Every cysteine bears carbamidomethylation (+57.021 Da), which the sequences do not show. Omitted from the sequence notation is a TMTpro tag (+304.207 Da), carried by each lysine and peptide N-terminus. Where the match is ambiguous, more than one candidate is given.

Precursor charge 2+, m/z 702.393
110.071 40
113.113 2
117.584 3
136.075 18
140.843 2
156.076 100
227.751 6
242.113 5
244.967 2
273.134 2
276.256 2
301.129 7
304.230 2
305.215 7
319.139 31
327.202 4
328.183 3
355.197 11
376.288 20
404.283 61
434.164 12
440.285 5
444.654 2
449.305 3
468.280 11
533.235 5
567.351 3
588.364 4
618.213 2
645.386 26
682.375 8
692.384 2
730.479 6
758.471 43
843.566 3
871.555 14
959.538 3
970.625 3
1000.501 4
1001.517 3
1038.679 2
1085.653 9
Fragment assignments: H immonium = 110.071 | Y immonium = 136.075 | y1 = 156.076 | int. PSG = 242.113 | y2-H2O = 301.129 | tag ion = 305.215 | y2 = 319.139 | int. IVD = 328.183 | int. PSGL = 355.197 | a1 = 376.288 | b1 = 404.283 | y3 = 434.164 | int. PSGLI = 468.280 | y4 = 533.235 | int. PSGLIV = 567.351 | b3 = 588.364 | b4 = 645.386 | a5 = 730.479 | b5 = 758.471 | a6 = 843.566 | b6 = 871.555 | b7 = 970.625 | y9 = 1000.501 | b8 = 1085.653
Proposed sequence: VPSGLIVDYH, probability 0.99
Elemental formula: C59[13C]7H103N13[15N]2O18
Intensity explained: 89%
Bonds covered: 8 of 9
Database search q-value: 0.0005
Protein: SHC SH2 domain-binding protein 1 (SHCBP1, Q8NEM2)
Organism: Homo sapiens
Neutral mass: 1402.771 Da
Cleavage: one end was not made by the enzyme

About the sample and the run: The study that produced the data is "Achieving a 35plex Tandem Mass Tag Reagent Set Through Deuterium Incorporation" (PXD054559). Organism(s): Homo sapiens. Sample details: material: cells. The sample was digested using trypsin. Fragmented by HCD.